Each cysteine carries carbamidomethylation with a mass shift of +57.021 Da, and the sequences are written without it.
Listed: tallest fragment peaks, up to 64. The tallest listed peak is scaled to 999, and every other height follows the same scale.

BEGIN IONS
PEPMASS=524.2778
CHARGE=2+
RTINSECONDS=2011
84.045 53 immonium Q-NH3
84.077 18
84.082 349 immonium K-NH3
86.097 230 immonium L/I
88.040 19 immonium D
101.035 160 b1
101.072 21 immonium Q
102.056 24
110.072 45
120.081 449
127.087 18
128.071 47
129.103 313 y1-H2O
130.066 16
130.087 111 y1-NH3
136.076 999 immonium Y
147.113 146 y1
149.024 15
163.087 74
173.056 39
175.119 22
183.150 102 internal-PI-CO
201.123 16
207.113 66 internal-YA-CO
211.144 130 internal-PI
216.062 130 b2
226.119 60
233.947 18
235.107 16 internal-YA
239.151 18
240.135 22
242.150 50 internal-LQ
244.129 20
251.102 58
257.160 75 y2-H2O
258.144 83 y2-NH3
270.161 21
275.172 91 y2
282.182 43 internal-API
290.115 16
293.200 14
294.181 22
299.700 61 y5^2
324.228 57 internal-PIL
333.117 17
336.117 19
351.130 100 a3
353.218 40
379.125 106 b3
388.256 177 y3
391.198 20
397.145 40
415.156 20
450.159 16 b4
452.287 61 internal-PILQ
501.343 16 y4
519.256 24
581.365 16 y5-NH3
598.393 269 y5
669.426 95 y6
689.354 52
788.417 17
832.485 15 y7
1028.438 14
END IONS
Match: [Carbamyl]-GDYAPILQK [99%]
Modifications: carbamylation on the N-terminus | Chemical formula: C47H74N12O15 | Calculated monoisotopic mass: 1046.5397 Da | Precursor mass error: +1.3 ppm | Matched intensity: 76% | Bond coverage: 8 of 8 | Protein match: Dipeptidyl peptidase 3 (DPP3, Q9NY33) | Protein positions: 249-257 | Taxon: Homo sapiens | Precursor neutral mass: 1046.541 Da | Order not shown by the fragments: none

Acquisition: Origin (species): Homo sapiens. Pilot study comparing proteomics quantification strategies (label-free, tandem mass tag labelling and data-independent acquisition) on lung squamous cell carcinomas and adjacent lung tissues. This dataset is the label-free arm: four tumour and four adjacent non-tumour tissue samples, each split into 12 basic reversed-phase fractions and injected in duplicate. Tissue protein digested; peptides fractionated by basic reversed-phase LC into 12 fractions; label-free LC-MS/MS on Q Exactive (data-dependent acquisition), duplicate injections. Sample details: material: lung tissue; clinical group: lung squamous cell carcinoma tumor; method: label-free LC-MS/MS, Q Exactive, basic reversed-phase fractionation; fraction: bRPLC fraction 07. Cleavage enzyme: trypsin. Dissociation method: HCD.